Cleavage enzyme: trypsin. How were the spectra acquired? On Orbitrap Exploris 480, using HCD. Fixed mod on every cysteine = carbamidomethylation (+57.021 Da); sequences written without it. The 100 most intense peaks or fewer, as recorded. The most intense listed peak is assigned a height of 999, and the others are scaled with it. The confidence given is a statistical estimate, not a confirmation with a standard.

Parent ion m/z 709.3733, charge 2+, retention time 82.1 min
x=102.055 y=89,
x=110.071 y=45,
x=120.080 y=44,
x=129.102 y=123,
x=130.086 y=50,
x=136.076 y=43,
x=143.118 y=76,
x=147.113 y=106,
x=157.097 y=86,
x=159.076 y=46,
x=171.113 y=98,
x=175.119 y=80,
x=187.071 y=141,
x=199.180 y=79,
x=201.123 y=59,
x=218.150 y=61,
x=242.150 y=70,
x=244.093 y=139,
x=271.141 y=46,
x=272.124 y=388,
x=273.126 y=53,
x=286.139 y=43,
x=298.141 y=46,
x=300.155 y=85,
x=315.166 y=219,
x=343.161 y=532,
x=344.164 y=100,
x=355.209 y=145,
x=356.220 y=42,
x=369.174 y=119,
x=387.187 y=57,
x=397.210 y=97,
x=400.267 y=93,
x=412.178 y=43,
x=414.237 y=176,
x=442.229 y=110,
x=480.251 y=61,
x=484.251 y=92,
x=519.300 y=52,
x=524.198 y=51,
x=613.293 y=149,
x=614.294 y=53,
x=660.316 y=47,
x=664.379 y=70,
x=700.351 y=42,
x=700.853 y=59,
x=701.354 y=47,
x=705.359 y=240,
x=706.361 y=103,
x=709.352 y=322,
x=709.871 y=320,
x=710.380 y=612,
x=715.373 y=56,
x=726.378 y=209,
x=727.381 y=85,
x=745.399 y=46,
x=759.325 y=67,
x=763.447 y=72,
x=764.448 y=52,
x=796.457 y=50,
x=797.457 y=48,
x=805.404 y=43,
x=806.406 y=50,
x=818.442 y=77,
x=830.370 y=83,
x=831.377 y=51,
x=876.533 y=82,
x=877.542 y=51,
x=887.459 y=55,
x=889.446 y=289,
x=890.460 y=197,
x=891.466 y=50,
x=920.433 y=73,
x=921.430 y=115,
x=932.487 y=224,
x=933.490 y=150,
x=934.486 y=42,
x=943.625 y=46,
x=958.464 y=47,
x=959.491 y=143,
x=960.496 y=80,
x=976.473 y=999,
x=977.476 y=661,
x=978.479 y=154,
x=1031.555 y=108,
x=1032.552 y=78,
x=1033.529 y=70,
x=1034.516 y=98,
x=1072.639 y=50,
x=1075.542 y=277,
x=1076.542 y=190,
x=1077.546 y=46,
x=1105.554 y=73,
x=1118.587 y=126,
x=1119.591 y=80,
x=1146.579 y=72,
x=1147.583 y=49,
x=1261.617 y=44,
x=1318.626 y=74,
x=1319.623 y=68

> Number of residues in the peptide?
The peptide has 13 residues.

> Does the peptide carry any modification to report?
No, none.

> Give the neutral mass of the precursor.
Subtract 1.00728 from the m/z and multiply the result by 2: 1416.732 Da.

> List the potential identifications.
- ADLSVNIGELQMK	0.99

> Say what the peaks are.
102.055 is imm. E, 129.102 is y1-H2O, 130.086 is y1-NH3, 147.113 is y1, 159.076 is a2, 187.071 is b2, 300.155 is b3, 369.174 is b4-H2O, 387.187 is b4, 519.300 is y4, 700.853 is precursor-NH3²⁺, 701.354 is precursor-NH3²⁺ M+1, 705.359 is y6, 706.361 is y6 M+1, 818.442 is y7, 932.487 is y8, 933.490 is y8 M+1, 934.486 is y8 M+2, 1031.555 is y9, 1032.552 is y9 M+1, 1118.587 is y10, 1119.591 is y10 M+1

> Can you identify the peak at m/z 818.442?
At m/z 818.442 the ion is y7, which denotes the last 7 residues (IGELQMK), charge 1+.

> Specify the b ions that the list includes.
b2, b3 and b4.